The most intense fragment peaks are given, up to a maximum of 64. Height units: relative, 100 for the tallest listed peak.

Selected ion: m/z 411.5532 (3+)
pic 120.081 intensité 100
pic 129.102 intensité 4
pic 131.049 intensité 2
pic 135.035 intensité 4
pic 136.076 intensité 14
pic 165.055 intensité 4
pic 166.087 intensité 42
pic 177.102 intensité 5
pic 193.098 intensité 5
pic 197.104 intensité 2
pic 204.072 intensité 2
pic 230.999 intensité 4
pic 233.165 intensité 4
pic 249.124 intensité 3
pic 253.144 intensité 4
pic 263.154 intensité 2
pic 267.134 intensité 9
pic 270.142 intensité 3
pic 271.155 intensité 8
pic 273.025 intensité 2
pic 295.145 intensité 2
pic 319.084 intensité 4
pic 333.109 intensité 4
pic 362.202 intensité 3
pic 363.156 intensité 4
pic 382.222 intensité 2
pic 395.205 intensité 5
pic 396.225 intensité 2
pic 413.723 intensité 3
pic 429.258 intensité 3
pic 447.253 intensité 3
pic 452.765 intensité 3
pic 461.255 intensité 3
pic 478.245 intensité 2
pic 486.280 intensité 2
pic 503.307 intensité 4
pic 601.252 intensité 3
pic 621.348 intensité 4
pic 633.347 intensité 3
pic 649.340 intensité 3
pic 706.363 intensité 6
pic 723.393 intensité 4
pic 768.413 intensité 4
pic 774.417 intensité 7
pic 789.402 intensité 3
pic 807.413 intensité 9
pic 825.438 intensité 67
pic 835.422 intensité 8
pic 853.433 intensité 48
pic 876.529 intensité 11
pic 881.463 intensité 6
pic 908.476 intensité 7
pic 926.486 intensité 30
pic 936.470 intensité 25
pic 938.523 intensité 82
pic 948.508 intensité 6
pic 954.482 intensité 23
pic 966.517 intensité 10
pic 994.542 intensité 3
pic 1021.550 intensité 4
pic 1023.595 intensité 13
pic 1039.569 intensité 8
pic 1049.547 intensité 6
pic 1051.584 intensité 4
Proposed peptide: GRSKGYGFITF [near certain]
Chemical formula: C58H85N15O15
Calculated mass: 1231.6350 Da
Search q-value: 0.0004
Observed mass: 1231.638 Da
Residues whose order the peaks leave open: G1-K4
Annotation: {"immonium F": 120.081, "a9": 938.523, "a8": 825.438, "b8": 853.433, "y1": 166.087, "immonium Y": 136.076, "b9": 966.517, "y2": 267.134, "b8-H2O": 835.422, "b10-H2O": 1049.547, "b7": 706.363, "b9-H2O": 948.508, "a6": 621.348, "b4": 429.258, "y2-H2O": 249.124, "b6": 649.340, "b5": 486.280, "b2-NH3": 197.104}

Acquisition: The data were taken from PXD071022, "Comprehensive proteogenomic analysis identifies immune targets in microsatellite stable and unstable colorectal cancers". Sample species: Homo sapiens. Conditions of this sample: material: primary tumor tissue (colon); clinical group: colorectal adenocarcinoma; extract: HLA class I peptides (W6/32 immunoprecipitation). Protease treatment was omitted before the peptides were measured. MS/MS acquired on Orbitrap Ascend.